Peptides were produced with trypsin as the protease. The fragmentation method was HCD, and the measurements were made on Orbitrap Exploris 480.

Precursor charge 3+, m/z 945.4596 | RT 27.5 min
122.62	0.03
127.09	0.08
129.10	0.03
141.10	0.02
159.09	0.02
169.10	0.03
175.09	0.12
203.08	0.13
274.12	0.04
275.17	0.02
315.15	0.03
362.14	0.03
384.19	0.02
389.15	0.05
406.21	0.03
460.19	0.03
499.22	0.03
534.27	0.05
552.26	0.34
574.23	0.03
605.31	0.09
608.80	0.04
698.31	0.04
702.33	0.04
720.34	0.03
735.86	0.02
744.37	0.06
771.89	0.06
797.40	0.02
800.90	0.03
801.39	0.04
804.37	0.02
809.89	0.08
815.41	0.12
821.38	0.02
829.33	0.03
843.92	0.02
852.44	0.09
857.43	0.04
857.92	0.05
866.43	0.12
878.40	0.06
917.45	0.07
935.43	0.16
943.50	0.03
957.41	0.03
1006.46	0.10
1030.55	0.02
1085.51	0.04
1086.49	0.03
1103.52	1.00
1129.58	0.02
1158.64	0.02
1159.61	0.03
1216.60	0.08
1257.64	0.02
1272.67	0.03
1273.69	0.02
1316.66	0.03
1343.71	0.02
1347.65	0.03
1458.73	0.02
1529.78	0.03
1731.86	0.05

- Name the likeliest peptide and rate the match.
    AMADANKIKWQTEMLPAGGTDAGAMQK (confidence 99%)

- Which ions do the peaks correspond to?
  129.10 → y1-H2O
141.10 → internal PA-CO
159.09 → immonium W
169.10 → internal PA
175.09 → a2
203.08 → b2
274.12 → b3
275.17 → y2
315.15 → internal WQ
362.14 → internal TEM
384.19 → internal PAGGT
389.15 → b4
406.21 → y3
460.19 → b5
499.22 → internal PAGGTD
534.27 → y5
552.26 → y12(2+)
574.23 → b6
605.31 → y6
608.80 → y13(2+)
702.33 → b7
720.34 → y7
735.86 → b13-NH3(2+)
744.37 → b13(2+)
797.40 → b8-H2O
809.89 → b14(2+)
815.41 → b8
821.38 → y8
857.43 → b15-H2O(2+)
857.92 → b15-NH3(2+)
866.43 → b15(2+)
878.40 → y9
935.43 → y10
943.50 → b9
1006.46 → y11
1085.51 → y12-H2O
1086.49 → y12-NH3
1103.52 → y12
1129.58 → b10
1216.60 → y13
1257.64 → b11
1347.65 → y14
1731.86 → b15

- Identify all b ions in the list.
  b2, b3, b4, b5, b6, b7, b8, b9, b10, b11, b13, b14 and b15.

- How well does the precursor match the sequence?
  The calculated value is m/z 945.4593, and the resulting error is +0.3 ppm.